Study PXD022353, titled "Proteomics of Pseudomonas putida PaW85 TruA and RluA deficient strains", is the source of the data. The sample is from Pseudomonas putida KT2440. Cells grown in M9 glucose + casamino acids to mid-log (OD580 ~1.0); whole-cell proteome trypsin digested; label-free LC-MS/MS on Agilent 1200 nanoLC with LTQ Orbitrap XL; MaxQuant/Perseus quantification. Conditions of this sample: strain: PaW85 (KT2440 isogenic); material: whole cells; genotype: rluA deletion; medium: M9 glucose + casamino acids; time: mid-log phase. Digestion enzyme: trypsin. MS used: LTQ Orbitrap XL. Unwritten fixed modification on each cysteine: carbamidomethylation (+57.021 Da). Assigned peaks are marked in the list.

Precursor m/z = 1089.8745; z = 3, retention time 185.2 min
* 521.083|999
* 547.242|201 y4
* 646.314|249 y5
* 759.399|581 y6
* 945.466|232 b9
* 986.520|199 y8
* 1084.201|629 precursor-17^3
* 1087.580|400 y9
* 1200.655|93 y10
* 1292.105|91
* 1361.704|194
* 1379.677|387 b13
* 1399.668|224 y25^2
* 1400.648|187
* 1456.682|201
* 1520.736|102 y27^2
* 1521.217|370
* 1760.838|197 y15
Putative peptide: KVEISESGDSSFIKGDQMELTQVLVENER [high, 90%]
Mods: none
Theoretical neutral mass: 3266.5977 Da
Share of listed intensity explained: 63%
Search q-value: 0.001
Taxon: Pseudomonas putida